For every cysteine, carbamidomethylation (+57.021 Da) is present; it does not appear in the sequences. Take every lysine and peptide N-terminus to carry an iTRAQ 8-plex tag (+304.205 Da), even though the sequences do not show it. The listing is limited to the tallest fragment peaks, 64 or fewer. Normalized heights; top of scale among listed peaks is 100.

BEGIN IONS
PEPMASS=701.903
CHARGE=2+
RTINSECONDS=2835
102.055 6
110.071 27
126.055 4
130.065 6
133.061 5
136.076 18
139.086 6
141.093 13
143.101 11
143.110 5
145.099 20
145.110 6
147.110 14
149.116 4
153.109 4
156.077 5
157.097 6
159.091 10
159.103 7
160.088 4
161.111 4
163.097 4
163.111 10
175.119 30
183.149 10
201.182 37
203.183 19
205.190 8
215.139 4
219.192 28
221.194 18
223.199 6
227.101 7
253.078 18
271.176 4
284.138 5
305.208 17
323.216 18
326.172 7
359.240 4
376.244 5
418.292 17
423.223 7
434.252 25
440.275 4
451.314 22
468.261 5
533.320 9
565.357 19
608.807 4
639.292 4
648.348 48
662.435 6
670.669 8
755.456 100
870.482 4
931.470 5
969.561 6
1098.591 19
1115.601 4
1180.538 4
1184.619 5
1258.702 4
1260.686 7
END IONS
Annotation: {"immonium E": 102.055, "immonium W": 159.091, "y1": 175.119, "y2-NH3": 271.176, "y3": 359.240, "b1": 434.252, "int(PWIA)": 468.261, "b2": 533.320, "b3": 648.348, "y6": 755.456, "y7": 870.482, "b5": 931.470, "y8": 969.561, "b7": 1115.601}
Leading candidate: EVDPWIAIR (confidence 99%)
Modified residues: only the fixed ones; Calculated mass: 1401.7923 Da; Bonds covered: 7 of 8; Taxon: Penaeus vannamei; Order not fixed by the main ion series: P4-W5

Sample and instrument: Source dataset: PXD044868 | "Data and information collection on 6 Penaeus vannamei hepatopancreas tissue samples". Species: Penaeus vannamei. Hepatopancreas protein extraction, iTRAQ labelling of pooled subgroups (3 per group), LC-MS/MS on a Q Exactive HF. Sample conditions: material: hepatopancreas; treatment: white spot syndrome virus infection; time: 12 h post infection. The protease used was trypsin. Instrument of acquisition: Q Exactive HF.